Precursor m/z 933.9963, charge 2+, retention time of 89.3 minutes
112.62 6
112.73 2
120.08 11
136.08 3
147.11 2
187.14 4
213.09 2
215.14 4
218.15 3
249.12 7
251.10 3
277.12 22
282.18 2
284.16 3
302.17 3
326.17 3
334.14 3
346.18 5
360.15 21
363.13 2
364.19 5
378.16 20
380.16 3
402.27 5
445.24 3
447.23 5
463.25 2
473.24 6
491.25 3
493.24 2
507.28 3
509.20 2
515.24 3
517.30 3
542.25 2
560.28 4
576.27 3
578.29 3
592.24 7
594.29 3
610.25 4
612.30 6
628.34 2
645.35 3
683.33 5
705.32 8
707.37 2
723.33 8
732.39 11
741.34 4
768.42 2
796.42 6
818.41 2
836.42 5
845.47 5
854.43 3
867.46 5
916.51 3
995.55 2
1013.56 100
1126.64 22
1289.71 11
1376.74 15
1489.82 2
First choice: FETLSYLPALSQDALAK 99%
PTMs: none
Chemical formula: C86H135N19O27
Error: +0.3 ppm
Bonds covered: 14 of 16
Order not shown by the fragments: F1-E2, A14-L15
Labelled peaks: 1013.56 y10 | 1126.64 y11 | 277.12 b2 | 360.15 b3-H2O | 378.16 b3 | 1376.74 y13 | 1289.71 y12 | 120.08 imm. F | 732.39 y7 | 723.33 b6-H2O | 249.12 a2 | 612.30 internal PALSQD | 473.24 b4-H2O | 346.18 internal LSY-H2O | 402.27 y4 | 364.19 internal LSY | 845.47 y8 | 836.42 b7-H2O | 215.14 internal TL | 741.34 b6 | 187.14 internal TL-CO | 645.35 y6 | 218.15 y2 | 517.30 y5 | 302.17 internal TLS | 916.51 y9 | 445.24 internal YLPA | 284.16 internal TLS-H2O | 251.10 internal SY | 491.25 b4 | 136.08 imm. Y | 854.43 b7 | 507.28 y10^2+ | 995.55 y10-H2O | 1489.82 y14 | 463.25 a4 | 282.18 internal LPA | 147.11 y1

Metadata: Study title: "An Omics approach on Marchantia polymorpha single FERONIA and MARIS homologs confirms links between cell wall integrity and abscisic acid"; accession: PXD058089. The sample was taken from Marchantia polymorpha. Digestion: trypsin. Acquired on Q Exactive Plus with HCD.